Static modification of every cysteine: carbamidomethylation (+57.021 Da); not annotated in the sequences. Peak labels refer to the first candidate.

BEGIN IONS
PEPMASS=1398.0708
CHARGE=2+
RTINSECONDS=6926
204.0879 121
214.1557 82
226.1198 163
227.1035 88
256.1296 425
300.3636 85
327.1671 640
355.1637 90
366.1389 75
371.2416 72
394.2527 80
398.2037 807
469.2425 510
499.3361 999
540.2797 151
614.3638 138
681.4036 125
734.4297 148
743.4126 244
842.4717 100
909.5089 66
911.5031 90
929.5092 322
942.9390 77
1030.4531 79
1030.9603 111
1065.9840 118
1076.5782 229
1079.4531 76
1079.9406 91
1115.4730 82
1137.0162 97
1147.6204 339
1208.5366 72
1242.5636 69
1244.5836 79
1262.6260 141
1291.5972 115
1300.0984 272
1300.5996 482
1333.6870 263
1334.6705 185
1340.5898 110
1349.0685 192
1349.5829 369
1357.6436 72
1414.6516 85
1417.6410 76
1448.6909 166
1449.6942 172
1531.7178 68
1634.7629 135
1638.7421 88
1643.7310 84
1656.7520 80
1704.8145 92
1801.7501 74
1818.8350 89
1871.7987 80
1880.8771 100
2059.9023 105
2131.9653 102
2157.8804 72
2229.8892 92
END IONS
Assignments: {"b3": 256.1296, "b4": 327.1671, "b5": 398.2037, "b6": 469.2425, "y4": 499.3361, "b7": 540.2797, "y5": 614.3638, "y6": 743.4126, "y7": 842.4717, "y8-H2O": 911.5031, "y8": 929.5092, "y9": 1076.5782, "y19-H3PO4(2+)": 1079.4531, "y10": 1147.6204, "y11": 1262.6260, "y12": 1333.6870, "precursor-H3PO4(2+)": 1349.0685, "y13": 1448.6909, "y13 M+1": 1449.6942, "y16-H3PO4": 1818.8350, "y19-H3PO4": 2157.8804}
Candidate sequences:
- [+42.0106]-AAAAAAAGDS[+79.9663]DS[+79.9663]WDADAFSVEDPVRK, 99%
PTMs: acetylation on the N-terminus, phosphorylation on S10 and phosphorylation on S12; Theoretical neutral mass: 2794.1161 Da; Mass error: +3.9 ppm; Intensity explained: 56%; Bond coverage: 15 of 25; Source protein: Eukaryotic translation initiation factor 3 subunit J (EIF3J, O75822); Location: 2-27; Species: Homo sapiens; Observed mass: 2794.127 Da

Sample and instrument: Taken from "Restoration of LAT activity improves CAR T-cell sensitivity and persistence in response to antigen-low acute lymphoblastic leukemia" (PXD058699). The sample material stems from Homo sapiens. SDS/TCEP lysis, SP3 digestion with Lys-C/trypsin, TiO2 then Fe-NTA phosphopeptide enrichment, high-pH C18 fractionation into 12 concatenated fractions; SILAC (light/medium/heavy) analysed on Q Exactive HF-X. Conditions of this sample: strain: Jurkat (CD22BBz CAR clone) co-incubated with NALM6; material: cells; time: 15 min co-incubation; extract: phosphopeptides (TiO2 and Fe-NTA enrichment); fraction: high pH fraction 11. Protease: trypsin. How were the spectra acquired? On Q Exactive HF-X, using HCD.